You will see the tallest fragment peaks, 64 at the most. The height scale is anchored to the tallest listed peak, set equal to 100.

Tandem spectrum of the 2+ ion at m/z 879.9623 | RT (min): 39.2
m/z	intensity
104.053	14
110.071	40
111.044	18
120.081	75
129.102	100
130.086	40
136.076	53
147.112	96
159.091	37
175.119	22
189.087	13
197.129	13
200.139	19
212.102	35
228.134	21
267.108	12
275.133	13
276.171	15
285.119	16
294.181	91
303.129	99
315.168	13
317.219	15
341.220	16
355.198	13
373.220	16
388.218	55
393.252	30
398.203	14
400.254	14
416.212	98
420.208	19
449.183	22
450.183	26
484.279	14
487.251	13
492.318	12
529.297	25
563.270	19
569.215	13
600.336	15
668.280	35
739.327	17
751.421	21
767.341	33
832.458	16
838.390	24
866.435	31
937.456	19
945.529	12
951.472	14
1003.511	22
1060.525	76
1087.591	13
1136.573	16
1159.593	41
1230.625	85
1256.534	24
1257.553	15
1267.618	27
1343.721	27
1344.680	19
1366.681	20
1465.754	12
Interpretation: no confident match
Neutral mass: 1757.910 Da

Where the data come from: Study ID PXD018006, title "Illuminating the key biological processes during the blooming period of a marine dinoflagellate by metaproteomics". Origin (species): Prorocentrum donghaiense. Sample details: material: cells (field phytoplankton); setting: coastal sea, dinoflagellate bloom area; extract: tryptic peptides, high-pH reversed-phase fraction. The digesting enzyme was trypsin. Recorded with HCD fragmentation (instrument: Q Exactive HF).